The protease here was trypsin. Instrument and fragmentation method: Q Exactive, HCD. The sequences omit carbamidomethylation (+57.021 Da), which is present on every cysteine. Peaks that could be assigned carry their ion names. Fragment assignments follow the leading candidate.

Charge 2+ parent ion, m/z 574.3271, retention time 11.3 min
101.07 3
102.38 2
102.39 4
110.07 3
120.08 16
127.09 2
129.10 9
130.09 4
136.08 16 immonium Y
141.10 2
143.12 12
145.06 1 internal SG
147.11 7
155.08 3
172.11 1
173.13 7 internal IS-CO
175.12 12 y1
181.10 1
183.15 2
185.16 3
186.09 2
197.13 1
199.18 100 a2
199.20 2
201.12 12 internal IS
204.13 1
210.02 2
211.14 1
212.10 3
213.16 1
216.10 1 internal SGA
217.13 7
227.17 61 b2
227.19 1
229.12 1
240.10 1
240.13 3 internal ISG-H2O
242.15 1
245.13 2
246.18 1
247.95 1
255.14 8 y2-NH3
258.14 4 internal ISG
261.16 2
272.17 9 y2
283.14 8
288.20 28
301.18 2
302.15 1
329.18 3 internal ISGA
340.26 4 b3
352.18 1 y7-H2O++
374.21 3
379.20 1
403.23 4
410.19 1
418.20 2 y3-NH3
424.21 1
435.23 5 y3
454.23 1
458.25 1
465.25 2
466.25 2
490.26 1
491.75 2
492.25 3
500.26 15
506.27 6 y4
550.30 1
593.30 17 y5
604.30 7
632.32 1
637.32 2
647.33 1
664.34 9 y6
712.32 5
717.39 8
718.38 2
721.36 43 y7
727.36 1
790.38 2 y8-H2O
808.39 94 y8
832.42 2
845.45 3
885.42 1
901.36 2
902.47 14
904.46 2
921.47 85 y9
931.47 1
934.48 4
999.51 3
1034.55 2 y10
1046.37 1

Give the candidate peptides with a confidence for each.
LIISGASAYPR
Estimated confidence: high
Likely interfering peptide: FPGQLNSDLR, charge 2, m/z 573.80; its peaks: 245.13: b2, 288.20: y2, 302.15: b3, 403.23: y3, 604.30: y5, 717.39: y6, 845.45: y7, 902.47: y8, 999.51: y9